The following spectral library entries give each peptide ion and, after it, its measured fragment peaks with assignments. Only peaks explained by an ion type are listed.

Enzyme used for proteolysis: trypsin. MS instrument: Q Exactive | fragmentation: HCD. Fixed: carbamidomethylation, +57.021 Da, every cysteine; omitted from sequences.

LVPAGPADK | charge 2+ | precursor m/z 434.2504
70.066 100 imm. P
72.082 43 imm. V
84.081 16 imm. K-NH3
86.097 61 imm. L/I
88.040 3 imm. D
127.087 2 internal-GP-CO
129.103 18 y1-H2O
130.087 9 y1-NH3
141.102 21 internal-PA-CO
147.113 12 y1
155.082 4 internal-GP
169.097 14 internal-PA
185.165 62 a2
213.160 11 b2
226.119 16 internal-PAG
244.130 3 y5++
262.140 10 y2
284.124 5 internal-PAD
297.156 2 internal-AGPA
323.172 2 internal-PAGP
328.175 49 y7++
333.178 2 y3
341.146 14 internal-GPAD
394.210 6 internal-PAGPA
430.231 13 y4
469.240 3 y5-H2O
487.252 35 y5
509.236 10 internal-PAGPAD
558.289 37 y6
637.331 2 y7-H2O
655.342 27 y7
How sure: high, 99%

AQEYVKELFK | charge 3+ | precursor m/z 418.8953
101.072 8 imm. Q
102.056 26 imm. E
120.081 65 imm. F
129.103 100 y1-H2O
130.087 48 y1-NH3
136.076 77 imm. Y
147.113 68 y1
183.077 17 b2-NH3
200.104 17 b2
215.140 6 internal-EL-CO
243.133 7 internal-EL
265.119 31 internal-EY-CO
277.154 21 y2-NH3
293.115 8 internal-EY
294.181 31 y2
329.147 6 b3
371.228 9 internal-KEL
390.242 16 y3-NH3
407.266 19 y3
463.769 8 y7++
518.296 16 y4-H2O
519.287 15 y4-NH3
520.278 9 internal-EYVK
536.308 42 y4
583.315 8 y9-H2O++
583.810 16 y9-NH3++
664.398 26 y5
763.474 16 y6
926.533 6 y7
How sure: high, 99%